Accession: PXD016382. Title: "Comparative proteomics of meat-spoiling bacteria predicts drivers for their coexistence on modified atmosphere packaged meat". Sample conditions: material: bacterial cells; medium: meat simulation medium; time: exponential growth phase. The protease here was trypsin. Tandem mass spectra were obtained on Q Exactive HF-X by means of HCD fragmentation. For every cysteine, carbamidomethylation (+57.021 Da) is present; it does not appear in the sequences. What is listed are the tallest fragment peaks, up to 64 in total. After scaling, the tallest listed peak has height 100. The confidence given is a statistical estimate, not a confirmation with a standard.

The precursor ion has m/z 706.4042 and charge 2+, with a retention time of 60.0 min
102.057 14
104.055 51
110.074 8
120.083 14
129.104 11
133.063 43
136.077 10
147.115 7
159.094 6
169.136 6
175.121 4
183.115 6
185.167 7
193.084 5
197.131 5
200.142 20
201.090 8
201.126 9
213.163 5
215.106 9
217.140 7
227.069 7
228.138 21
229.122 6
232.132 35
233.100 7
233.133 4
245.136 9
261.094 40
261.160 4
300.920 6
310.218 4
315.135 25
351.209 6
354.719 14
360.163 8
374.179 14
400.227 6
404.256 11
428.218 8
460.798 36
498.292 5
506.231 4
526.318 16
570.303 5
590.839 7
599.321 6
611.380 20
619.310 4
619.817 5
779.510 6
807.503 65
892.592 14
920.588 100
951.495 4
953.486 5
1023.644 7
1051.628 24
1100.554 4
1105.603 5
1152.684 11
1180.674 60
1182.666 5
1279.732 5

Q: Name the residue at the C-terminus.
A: N (asparagine).

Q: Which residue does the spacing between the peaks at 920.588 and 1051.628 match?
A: They sit 131.040 apart, and that matches methionine (M) (residue mass 131.040).

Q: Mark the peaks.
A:
- 920.588: b8+
- 807.503: b7+
- 1180.674: b10+
- 104.055: imm. M
- 133.063: y1+
- 261.094: internal-ME
- 460.798: b8++
- 232.132: y2+
- 1051.628: b9+
- 611.380: b5+
- 526.318: b9++
- 354.719: b6++
- 102.057: imm. E
- 892.592: a8+
- 374.179: internal-IME
- 404.256: b7++
- 1152.684: a10+
- 201.126: internal-EV-CO
- 215.106: y2-NH3+
- 245.136: internal-MI
- 360.163: internal-MEV
- 185.167: internal-VI-CO
- 590.839: b10++
- 217.140: internal-MI-CO
- 233.100: internal-ME-CO
- 779.510: a7+
- 169.136: internal-PV-CO
- 229.122: internal-EV
- 570.303: internal-PVIME
- 498.292: b4+
- 213.163: internal-VI
- 1279.732: b11+
- 197.131: internal-PV
- 310.218: internal-LPV

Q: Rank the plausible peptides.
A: RPMILPVIMEVN
Match probability: 0.99

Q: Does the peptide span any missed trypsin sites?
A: The peptide contains none.